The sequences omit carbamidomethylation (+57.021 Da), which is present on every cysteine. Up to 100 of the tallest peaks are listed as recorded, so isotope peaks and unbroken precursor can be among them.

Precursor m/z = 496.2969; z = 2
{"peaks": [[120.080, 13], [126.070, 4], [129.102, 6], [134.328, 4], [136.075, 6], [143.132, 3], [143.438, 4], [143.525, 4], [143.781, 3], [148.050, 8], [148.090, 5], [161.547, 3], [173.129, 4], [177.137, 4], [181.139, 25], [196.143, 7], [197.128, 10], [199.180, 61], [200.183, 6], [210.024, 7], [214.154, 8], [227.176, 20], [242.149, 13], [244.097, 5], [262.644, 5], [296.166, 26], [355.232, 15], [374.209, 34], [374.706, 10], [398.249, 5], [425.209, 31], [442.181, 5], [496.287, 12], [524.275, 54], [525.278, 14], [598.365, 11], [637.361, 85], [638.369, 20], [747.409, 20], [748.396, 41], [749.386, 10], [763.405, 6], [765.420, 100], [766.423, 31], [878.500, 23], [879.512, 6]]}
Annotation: y1 +R[+6.0201] (181.139), y2 +D (296.166), y3 +E (425.209), y4 +V (524.275), y4(2+) (262.644), y5 +L (637.361), y6 +Q (765.420), y7 +L (878.500), b2 +LL (227.176), b3 +Q (355.232), y6-18 (747.409), y6-17 (748.396), y6-18(2+) (374.209), a2 (199.180), internal LQ-28 (214.154), internal LQ (242.149), a2 M+1 (200.183), y4 M+1 (525.278), y5 M+1 (638.369), y6 M+1 (766.423)
Plausible peptides:
#1 LLQLVEDR[+6.0201] (0.99)
Mods: a heavy SILAC label on R8; Intensity explained: 79%; Cleavages seen: 7 of 7; Species: Homo sapiens

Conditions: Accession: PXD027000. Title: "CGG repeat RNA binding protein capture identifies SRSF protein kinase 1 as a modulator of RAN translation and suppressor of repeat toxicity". Organism: Homo sapiens. The sample: strain: HEK293T; material: cells; extract: FLAG pull-down of PP7-tagged RNA. Protease: trypsin. MS instrument: Orbitrap Fusion | fragmentation: HCD.